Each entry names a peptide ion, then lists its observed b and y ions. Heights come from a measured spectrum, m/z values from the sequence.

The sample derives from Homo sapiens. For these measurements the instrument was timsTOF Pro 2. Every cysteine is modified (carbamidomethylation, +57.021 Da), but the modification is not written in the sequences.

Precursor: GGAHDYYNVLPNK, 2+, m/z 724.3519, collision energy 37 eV
323.146 <51%> [b4] 358.208 <100%> [y3] 438.173 <32%> [b5] 471.293 <38%> [y4] 601.237 <21%> [b6] 684.404 <57%> [y6] 764.300 <16%> [b7] 847.467 <47%> [y7] 878.343 <29%> [b8] 977.411 <28%> [b9]
1090.495 <42%> [b10] 1125.557 <11%> [y9]

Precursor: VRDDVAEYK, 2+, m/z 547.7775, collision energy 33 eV
310.176 <60%> [y2] 371.204 <39%> [b3] 439.219 <23%> [y3] 486.231 <78%> [b4] 510.256 <11%> [y4] 585.299 <26%> [b5] 656.336 <12%> [b6] 785.379 <100%> [b7] 839.378 <24%> [y7] 948.442 <15%> [b8]

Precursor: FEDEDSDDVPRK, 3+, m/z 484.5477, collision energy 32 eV
277.118 <56%> [b2] 400.267 <100%> [y3] 499.335 <49%> [y4] 614.362 <78%> [y5] 636.215 <61%> [b5] 729.389 <63%> [y6] 816.421 <50%> [y7] 931.448 <49%> [y8] 1060.491 <81%> [y9]

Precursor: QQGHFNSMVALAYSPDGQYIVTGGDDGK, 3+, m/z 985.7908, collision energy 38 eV
515.232 <44%> [b9^2] 548.231 <55%> [y6] 550.751 <30%> [b10^2] 598.273 <45%> [b5] 607.293 <100%> [b11^2] 642.811 <47%> [b12^2] 649.279 <35%> [y7] 711.331 <50%> [y14^2] 724.343 <27%> [b13^2] 748.347 <42%> [y8]
754.847 <68%> [y15^2] 767.859 <30%> [b14^2] 836.378 <30%> [y16^2] 861.431 <34%> [y9] 871.897 <33%> [y17^2] 928.439 <75%> [y18^2] 930.389 <19%> [b8] 966.439 <46%> [b18^2] 1024.495 <14%> [y10] 1029.457 <36%> [b9]
1047.971 <48%> [b19^2] 1100.494 <30%> [b10] 1104.513 <42%> [b20^2] 1154.047 <36%> [b21^2] 1213.578 <20%> [b11] 1233.081 <35%> [b23^2] 1284.615 <50%> [b12] 1324.602 <23%> [y13] 1421.654 <6%> [y14] 1447.679 <14%> [b13]
1534.711 <30%> [b14] 1671.750 <32%> [y16]

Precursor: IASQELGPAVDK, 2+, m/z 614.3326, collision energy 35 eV
262.140 <15%> [y2] 361.208 <82%> [y3] 400.219 <31%> [b4] 432.245 <42%> [y4] 529.262 <25%> [b5] 529.298 <72%> [y5] 586.320 <93%> [y6] 642.346 <12%> [b6] 699.367 <55%> [b7] 699.404 <100%> [y7]
796.420 <25%> [b8] 828.446 <85%> [y8] 956.505 <17%> [y9] 1043.537 <85%> [y10] 1114.574 <50%> [y11]

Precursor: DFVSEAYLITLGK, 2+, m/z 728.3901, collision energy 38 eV
263.103 <100%> [b2] 317.218 <54%> [y3] 362.171 <90%> [b3] 418.266 <55%> [y4] 449.203 <18%> [b4] 531.350 <31%> [y5] 578.246 <42%> [b5] 644.434 <46%> [y6] 649.283 <35%> [b6] 807.497 <50%> [y7]
878.535 <54%> [y8] 925.430 <36%> [b8] 1007.577 <38%> [y9] 1094.609 <57%> [y10] 1193.678 <56%> [y11]

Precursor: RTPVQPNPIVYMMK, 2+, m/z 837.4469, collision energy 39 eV
278.153 <100%> [y2] 409.194 <66%> [y3] 572.257 <57%> [y4] 671.326 <49%> [y5] 679.389 <66%> [b6] 793.432 <65%> [b7] 890.484 <57%> [b8] 1003.568 <25%> [b9] 1102.637 <13%> [b10] 1396.741 <53%> [b12]